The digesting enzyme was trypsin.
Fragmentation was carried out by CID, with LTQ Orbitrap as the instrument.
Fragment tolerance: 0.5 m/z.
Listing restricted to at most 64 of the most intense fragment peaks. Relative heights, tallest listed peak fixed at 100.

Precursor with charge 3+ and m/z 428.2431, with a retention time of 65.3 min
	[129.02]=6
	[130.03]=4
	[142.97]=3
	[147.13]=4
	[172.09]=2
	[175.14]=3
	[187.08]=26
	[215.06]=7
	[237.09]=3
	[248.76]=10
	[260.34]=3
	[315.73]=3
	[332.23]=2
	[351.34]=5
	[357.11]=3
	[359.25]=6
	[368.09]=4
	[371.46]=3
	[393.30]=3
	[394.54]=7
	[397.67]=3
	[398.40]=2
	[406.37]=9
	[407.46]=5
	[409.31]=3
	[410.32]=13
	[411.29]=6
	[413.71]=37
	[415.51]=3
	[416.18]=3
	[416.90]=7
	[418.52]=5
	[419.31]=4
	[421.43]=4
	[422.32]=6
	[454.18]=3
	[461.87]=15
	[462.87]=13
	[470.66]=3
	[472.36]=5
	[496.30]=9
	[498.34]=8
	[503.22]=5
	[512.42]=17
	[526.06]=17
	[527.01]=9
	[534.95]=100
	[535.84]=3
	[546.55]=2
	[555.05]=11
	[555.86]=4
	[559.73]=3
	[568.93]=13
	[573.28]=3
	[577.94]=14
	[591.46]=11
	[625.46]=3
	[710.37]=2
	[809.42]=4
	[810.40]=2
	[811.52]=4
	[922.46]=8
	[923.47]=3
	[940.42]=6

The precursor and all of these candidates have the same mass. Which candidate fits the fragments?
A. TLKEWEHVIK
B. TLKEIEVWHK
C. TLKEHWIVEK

Answer: A
Matching the b and y ions to the spectrum gives 20 for A, 14 for B and 13 for C.

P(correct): 99%
Fragment assignments:
y8^2+: 534.95
a2: 187.08
y8-H2O^2+: 526.06
b8^2+: 512.42
y7-H2O^2+: 461.87
b9^2+: 568.93
y9^2+: 591.46
y4^2+: 248.76
y4: 496.30
y6^2+: 406.37
y7-H2O: 922.46
b2: 215.06
y3: 359.25
y7: 940.42
b4: 472.36
y1: 147.13
y6: 811.52
y7-H2O isotope: 923.47
y5: 625.46